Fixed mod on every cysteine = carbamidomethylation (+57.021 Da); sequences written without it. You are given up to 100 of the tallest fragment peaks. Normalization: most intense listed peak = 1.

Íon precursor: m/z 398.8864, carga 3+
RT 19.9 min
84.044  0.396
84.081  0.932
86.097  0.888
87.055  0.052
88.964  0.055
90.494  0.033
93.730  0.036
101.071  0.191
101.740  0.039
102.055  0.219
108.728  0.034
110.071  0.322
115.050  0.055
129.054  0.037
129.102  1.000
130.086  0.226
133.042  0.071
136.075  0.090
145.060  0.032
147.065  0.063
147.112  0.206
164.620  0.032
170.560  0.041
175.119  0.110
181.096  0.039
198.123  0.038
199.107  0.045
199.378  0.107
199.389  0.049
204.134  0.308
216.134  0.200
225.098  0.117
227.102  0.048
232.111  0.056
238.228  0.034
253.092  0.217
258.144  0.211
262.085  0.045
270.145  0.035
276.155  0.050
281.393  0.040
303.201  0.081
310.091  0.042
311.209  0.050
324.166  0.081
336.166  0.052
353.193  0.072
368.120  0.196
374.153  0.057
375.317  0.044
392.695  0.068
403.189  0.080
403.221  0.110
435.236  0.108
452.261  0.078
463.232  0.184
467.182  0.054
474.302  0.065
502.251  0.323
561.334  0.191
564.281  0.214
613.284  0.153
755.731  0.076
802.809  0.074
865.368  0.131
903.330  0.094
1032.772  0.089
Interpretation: KSHVLQPEEK
Conf.: confident
Close rivals: none found
Mods: none
Chemical formula: C52H87N15O17
Intensity explained: 61%
Protein match: Afg3-like protein 2 (M41 family) (A0A3Q0KS05)
Precursor neutral mass: 1193.637 Da
Order not shown by the fragments: K1-S2, L5-Q6, P7-E8
Ion assignments: 84.044 -> Imm-E-H2O | 84.081 -> Imm-K-NH3 | 86.097 -> Imm-L/I | 101.071 -> Imm-Q | 102.055 -> Imm-E | 110.071 -> Imm-H | 129.102 -> y1-H2O | 130.086 -> y1-NH3 | 147.112 -> y1 | 198.123 -> b2-H2O | 199.107 -> b2-NH3 | 216.134 -> b2 | 258.144 -> y2-H2O | 276.155 -> y2 | 324.166 -> internal SHV | 336.166 -> b3-NH3 | 353.193 -> b3 | 435.236 -> b4-NH3 | 452.261 -> b4 | 502.251 -> y4 | 613.284 -> y5-NH3

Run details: Biological source: Schistosoma mansoni. Conditions of this sample: material: esophageal fragment of adult worm; time: adult, 45 days after mouse infection. Protein digestion was performed with trypsin. Acquisition instrument: Q Exactive HF.